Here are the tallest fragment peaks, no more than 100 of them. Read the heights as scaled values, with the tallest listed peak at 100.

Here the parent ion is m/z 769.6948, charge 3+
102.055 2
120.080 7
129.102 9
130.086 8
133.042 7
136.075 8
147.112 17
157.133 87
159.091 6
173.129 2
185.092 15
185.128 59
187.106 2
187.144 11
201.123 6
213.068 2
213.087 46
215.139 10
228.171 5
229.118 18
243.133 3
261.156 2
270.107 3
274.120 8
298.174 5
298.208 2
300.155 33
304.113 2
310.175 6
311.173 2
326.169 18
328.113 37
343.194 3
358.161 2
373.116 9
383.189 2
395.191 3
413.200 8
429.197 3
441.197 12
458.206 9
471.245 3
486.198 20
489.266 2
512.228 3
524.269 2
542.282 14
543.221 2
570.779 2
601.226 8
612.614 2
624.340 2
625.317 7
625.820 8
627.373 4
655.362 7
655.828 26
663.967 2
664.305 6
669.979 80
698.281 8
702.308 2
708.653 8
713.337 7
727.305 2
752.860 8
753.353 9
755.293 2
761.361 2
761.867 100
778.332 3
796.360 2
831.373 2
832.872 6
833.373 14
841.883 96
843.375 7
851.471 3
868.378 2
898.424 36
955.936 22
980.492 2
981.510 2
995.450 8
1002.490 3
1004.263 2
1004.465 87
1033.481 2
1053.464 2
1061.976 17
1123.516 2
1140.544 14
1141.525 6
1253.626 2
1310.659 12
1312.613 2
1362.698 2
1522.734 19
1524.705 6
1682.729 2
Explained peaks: 102.055 [imm. E]; 129.102 [y1-H2O]; 130.086 [y1-NH3]; 133.042 [imm. C(cam)]; 136.075 [imm. Y]; 147.112 [y1]; 157.133 [a2]; 185.092 [DP-CO internal]; 185.128 [b2]; 201.123 [LD-CO internal]; 213.087 [DP internal]; 229.118 [LD internal]; 270.107 [PN[+0.9840]G internal]; 274.120 [IC[+57.0215] internal]; 300.155 [b3]; 310.175 [y2]; 326.169 [LDP internal]; 328.113 [DPD internal]; 373.116 [C[+57.0215]PN[+0.9840] internal]; 383.189 [PN[+0.9840]GI internal]; 441.197 [LDPD internal]; 486.198 [PDIC[+57.0215] internal]; 512.228 [b5]; 543.221 [PN[+0.9840]GIC[+57.0215] internal]; 570.779 [y9++]; 624.340 [y5]; 625.317 [b6]; 655.828 [y11++]; 669.979 [y17+++]; 698.281 [PDIC[+57.0215]PN[+0.9840] internal]; 713.337 [y12++]; 752.860 [y13-H2O++]; 753.353 [y13-NH3++]; 761.867 [y13++]; 832.872 [y14-H2O++]; 833.373 [y14-NH3++]; 841.883 [y14++]; 851.471 [y7]; 898.424 [y15++]; 955.936 [y16++]; 995.450 [y17-H2O++]; 1004.465 [y17++]; 1053.464 [y18-NH3++]; 1061.976 [y18++]; 1123.516 [y9-NH3]; 1140.544 [y9]; 1253.626 [y10]; 1310.659 [y11]; 1522.734 [y13]
Best match: ALDPDIC[+57.0215]PN[+0.9840]GIC[+57.0215]ENLRGTYK, 99%
Mods: carbamidomethylation on C7, deamidation on N9 and carbamidomethylation on C12; Formula: C97H155N27O34S2; Precursor error: -2.0 ppm; Explained intensity: 83%; Protein: Fibrillin-1 (FBN1, P35555); Protein's organism: Homo sapiens; Neutral mass: 2306.063 Da

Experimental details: The specimen is from Homo sapiens. Recorded for this sample: material: colorectal tissue, microdissected cells (FFPE); clinical group: normal mucosa. The data were collected using HCD fragmentation.